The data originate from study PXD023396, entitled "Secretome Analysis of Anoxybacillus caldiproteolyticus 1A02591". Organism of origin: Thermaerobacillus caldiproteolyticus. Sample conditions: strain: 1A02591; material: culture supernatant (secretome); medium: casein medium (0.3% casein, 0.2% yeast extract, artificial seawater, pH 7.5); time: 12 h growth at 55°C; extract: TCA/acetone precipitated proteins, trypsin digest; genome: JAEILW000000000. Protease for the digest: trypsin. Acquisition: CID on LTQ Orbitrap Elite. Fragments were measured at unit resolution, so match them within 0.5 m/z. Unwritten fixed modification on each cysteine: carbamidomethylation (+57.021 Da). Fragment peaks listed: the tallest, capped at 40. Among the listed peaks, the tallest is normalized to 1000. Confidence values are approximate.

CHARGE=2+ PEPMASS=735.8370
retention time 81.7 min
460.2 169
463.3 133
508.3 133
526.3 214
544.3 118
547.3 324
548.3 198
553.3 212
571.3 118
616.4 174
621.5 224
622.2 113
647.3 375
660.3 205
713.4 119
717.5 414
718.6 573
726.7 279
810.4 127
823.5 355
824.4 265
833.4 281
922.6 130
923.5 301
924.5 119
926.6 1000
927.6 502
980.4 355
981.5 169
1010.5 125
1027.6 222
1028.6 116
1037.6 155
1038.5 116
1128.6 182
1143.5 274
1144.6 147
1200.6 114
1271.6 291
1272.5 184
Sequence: AQGAYFWDVDGNK, probability 0.98
PTMs: none | Elemental formula: C67H91N17O21 | Error: +1.3 ppm | Matched intensity: 27% | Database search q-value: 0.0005 | Species: Thermaerobacillus caldiproteolyticus | Measured neutral mass: 1469.659 Da
Peak assignments:
460.2 169 <unassigned>
463.3 133 <a5>
508.3 133 <unassigned>
526.3 214 <unassigned>
544.3 118 <unassigned>
547.3 324 <unassigned>
548.3 198 <unassigned>
553.3 212 <unassigned>
571.3 118 <unassigned>
616.4 174 <unassigned>
621.5 224 <unassigned>
622.2 113 <unassigned>
647.3 375 <y6>
660.3 205 <unassigned>
713.4 119 <unassigned>
717.5 414 <unassigned>
718.6 573 <unassigned>
726.7 279 <precursor-H2O²⁺>
810.4 127 <unassigned>
823.5 355 <unassigned>
824.4 265 <unassigned>
833.4 281 <y7>
922.6 130 <unassigned>
923.5 301 <unassigned>
924.5 119 <unassigned>
926.6 1000 <unassigned>
927.6 502 <unassigned>
980.4 355 <y8>
981.5 169 <y8 13C>
1010.5 125 <a9>
1027.6 222 <unassigned>
1028.6 116 <unassigned>
1037.6 155 <unassigned>
1038.5 116 <unassigned>
1128.6 182 <unassigned>
1143.5 274 <y9>
1144.6 147 <y9 13C>
1200.6 114 <unassigned>
1271.6 291 <y11>
1272.5 184 <y11 13C>